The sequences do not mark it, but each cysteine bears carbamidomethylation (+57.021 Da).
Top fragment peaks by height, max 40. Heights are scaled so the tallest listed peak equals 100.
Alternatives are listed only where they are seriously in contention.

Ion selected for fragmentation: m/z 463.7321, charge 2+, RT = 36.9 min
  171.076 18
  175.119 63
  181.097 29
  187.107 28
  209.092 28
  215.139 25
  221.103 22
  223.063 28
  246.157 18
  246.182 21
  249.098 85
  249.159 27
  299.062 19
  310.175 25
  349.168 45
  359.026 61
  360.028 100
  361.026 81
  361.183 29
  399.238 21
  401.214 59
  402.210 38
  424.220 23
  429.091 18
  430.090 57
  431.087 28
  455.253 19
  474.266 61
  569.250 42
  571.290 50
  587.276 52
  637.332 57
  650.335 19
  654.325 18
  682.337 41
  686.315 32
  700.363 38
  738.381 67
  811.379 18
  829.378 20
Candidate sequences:
1. STTYLADR	99%
Modified residues: none | Chemical formula: C39H63N11O15 | Calculated monoisotopic mass: 925.4505 Da | Explained intensity: 19% | Backbone bonds with an ion: 5 of 7 | Protein's organism: Aquifex aeolicus | Precursor neutral mass: 925.450 Da | Order not fixed by the main ion series: S1-T2, T3-Y4
Ion assignments:
m/z 738.38: y6
m/z 175.12: y1
m/z 474.27: y4
m/z 637.33: b6
m/z 361.18: y3
m/z 171.08: b2-H2O

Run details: The sample was obtained from Aquifex aeolicus. Sample conditions: strain: VF5; material: cells; medium: SME mineral medium with thiosulfate under H2/CO2; time: late exponential phase; extract: total protein extract (5% SDS), S-Trap digestion. The proteins had been digested by trypsin. Peptides were fragmented with HCD and the spectra were recorded on Q Exactive.